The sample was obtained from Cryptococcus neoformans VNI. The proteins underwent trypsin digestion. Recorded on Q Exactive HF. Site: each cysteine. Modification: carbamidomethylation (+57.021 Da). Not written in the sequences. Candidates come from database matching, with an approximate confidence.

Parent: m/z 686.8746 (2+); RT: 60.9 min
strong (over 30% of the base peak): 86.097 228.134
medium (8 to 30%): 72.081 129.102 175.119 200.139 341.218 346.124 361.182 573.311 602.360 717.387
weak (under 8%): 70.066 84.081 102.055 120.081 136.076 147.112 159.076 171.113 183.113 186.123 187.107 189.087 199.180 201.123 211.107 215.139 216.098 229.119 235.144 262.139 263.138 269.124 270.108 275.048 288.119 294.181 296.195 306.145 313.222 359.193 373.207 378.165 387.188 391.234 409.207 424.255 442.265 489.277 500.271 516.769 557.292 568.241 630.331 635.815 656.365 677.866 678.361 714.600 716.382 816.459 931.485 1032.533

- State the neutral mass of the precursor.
  Subtract 1.00728 from the m/z and multiply the result by 2: 1371.735 Da.

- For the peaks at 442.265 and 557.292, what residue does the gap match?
  gap=115.027; residue=aspartate (D); residue mass=115.027

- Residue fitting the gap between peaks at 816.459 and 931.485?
  Measured gap 115.026 versus residue mass 115.027: a match to aspartate (D).

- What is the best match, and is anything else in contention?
  LNITDVDLKGER
Reliability: very strong
Other candidates: none found

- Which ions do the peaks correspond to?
  175.119 is y1; 361.182 is y3; 489.277 is y4; 602.360 is y5; 717.387 is y6; 359.193 is y6^2; 816.459 is y7; 931.485 is y8; 1032.533 is y9; 516.769 is y9^2; 573.311 is y10^2; 630.331 is y11^2; 228.134 is b2; 341.218 is b3; 442.265 is b4; 557.292 is b5; 656.365 is b6; 211.107 is b2-17; 424.255 is b4-18; 200.139 is a2; 313.222 is a3; 677.866 is prec-18^2; 678.361 is prec-17^2; 186.123 is int KG; 201.123 is int DL-28; 215.139 is int IT; 229.119 is int DL; 72.081 is V immonium; 84.081 is K-17 immonium; 86.097 is L/I immonium; 102.055 is E immonium

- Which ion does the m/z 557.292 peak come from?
  mz=557.292; ion=b5; description=the first 5 residues (LNITD), charge 1+

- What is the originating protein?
  Phosphoglycerate kinase (CNAG_03358, J9VQN8), residues 7 to 18.

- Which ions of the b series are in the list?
  b2, b3, b4, b5 and b6.